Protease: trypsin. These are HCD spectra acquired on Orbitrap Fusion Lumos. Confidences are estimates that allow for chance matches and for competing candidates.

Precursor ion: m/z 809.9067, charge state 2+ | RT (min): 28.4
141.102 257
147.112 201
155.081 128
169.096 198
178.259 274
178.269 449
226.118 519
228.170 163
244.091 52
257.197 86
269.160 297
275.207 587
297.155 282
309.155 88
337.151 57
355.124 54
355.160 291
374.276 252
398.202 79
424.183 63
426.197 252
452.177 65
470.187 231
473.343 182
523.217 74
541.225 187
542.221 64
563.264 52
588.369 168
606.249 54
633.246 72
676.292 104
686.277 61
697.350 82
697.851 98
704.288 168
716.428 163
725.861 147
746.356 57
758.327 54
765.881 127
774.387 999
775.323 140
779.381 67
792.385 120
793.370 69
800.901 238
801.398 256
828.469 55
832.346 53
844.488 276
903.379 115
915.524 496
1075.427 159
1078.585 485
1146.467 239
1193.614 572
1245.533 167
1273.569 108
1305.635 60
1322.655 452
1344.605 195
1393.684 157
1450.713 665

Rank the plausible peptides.
APGAEDYAQQDVVKK - 99%

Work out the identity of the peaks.
774.387: y(14)++, 1450.713: y(13), 275.207: y(2), 1193.614: y(10), 226.118: b(3), 915.524: y(8), 1078.585: y(9), 1322.655: y(11), 269.160: a(4), 355.160: int(PGAE), 297.155: b(4), 844.488: y(7), 141.102: a(2), 801.398: precursor-NH3++, 374.276: y(3), 426.197: b(5), 1146.467: b(11), 800.901: precursor-H2O++, 470.187: int(PGAED), 147.112: y(1), 169.096: b(2), 1344.605: b(13), 541.225: b(6), 473.343: y(4), 704.288: b(7), 588.369: y(5), 1245.533: b(12), 716.428: y(6), 228.170: int(VK), 1393.684: y(12), 725.861: y(13)++, 775.323: b(8), 155.081: int(PG), 903.379: b(9), 676.292: a(7), 697.851: y(12)++ M+1, 257.197: y(2)-H2O, 697.350: y(12)++, 398.202: a(5), 523.217: b(6)-H2O, 633.246: int(PGAEDY), 686.277: b(7)-H2O, 1305.635: y(11)-NH3, 244.091: int(QD)

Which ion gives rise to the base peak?
You are looking at y(14)++ at m/z 774.387, which corresponds to the last 14 residues (PGAEDYAQQDVVKK), charge 2+.

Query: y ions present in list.
y1, y2, y3, y4, y5, y6, y7, y8, y9, y10, y11, y12, y13 and y14.

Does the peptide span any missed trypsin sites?
Cleavage was missed after K14, for a total of 1.